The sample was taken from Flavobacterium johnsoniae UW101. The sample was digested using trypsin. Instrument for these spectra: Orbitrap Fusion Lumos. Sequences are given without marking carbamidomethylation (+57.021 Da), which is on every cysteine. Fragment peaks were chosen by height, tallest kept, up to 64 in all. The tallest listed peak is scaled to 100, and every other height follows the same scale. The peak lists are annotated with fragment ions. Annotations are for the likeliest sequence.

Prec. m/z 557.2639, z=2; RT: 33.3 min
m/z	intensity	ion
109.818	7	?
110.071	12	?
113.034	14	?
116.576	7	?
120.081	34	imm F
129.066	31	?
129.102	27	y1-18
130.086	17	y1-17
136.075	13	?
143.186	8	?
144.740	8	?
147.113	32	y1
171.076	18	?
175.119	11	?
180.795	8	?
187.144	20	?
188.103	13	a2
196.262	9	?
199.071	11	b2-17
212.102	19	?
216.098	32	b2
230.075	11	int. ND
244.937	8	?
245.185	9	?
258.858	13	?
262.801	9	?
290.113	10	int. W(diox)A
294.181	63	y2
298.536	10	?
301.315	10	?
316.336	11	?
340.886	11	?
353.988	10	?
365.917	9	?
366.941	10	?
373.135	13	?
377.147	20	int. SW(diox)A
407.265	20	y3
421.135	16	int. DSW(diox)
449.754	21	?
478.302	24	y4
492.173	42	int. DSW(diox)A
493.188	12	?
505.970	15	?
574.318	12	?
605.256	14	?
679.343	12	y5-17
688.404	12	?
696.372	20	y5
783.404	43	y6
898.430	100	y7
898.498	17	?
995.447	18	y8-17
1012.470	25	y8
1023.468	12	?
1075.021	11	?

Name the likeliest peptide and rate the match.
TNDSW(diox)AIFK
Assignment confidence: strong

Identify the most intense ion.
It is y7 at m/z 898.430: the last 7 residues (DSWAIFK), charge 1+.

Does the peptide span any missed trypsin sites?
Zero missed sites.